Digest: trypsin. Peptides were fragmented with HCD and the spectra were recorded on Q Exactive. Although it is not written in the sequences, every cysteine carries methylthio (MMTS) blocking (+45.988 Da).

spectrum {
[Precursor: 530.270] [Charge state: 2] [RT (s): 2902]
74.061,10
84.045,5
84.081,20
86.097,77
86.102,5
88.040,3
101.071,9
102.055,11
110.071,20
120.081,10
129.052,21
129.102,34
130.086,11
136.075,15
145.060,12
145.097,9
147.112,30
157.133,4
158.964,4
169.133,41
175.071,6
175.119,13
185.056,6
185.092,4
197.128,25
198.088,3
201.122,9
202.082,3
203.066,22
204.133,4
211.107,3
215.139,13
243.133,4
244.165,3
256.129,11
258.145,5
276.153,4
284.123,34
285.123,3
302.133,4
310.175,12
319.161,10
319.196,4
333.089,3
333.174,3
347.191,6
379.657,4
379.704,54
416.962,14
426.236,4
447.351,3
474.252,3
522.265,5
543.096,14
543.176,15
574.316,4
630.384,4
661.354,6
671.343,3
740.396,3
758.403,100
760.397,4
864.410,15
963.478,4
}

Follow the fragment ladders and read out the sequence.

The precursor sits at m/z 530.270 with charge 2+, so the neutral mass is 1058.525 Da.

y ladder, starting at 19.018 for water plus a proton, read from the C-terminus:
y1 147.112: +128.094 = K
y2 276.153: +129.041 = E
y3 333.174: +57.021 = G
y5 574.316: +241.142 = a gap that could be L/I + Q
y6 661.354: +87.038 = S
y7 758.403: +97.049 = P
Taking the last y ion from MH+ leaves 301.13 = an unresolved gap

b ladder as read from the N-terminus, with a proton (1.007) as the base:
b2 203.066: +202.059 = a gap that could be A + M, or D + S
b3 302.133: +99.067 = V

Putting the steps together: {202.059}VPS{241.142}GEK. This is not a full sequence.

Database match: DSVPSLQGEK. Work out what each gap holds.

202.059 Da is DS, whose residues add up to 202.059.
241.142 Da is LQ, whose residues add up to 241.143.
Its calculated mass is 1058.524 Da, and the precursor gives 1058.525.

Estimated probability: 99%
Ions assigned: y_1 147.112, y_2 276.153, y_3 333.174, y_5 574.316, y_6 661.354, y_7 758.403, y_7^2 379.704, b_2 203.066, b_3 302.133, y_1-H2O 129.102, y_1-NH3 130.086, y_2-H2O 258.145, y_7-H2O 740.396, b_2-H2O 185.056, b_3-H2O 284.123, a_1 88.040, a_2 175.071, internal VP-CO 169.133, internal PS 185.092, internal VP 197.128, internal SL 201.122, internal PSLQ 426.236, Imm-E-H2O 84.045, Imm-K-NH3 84.081, Imm-L/I 86.097, Imm-Q 101.071, Imm-E 102.055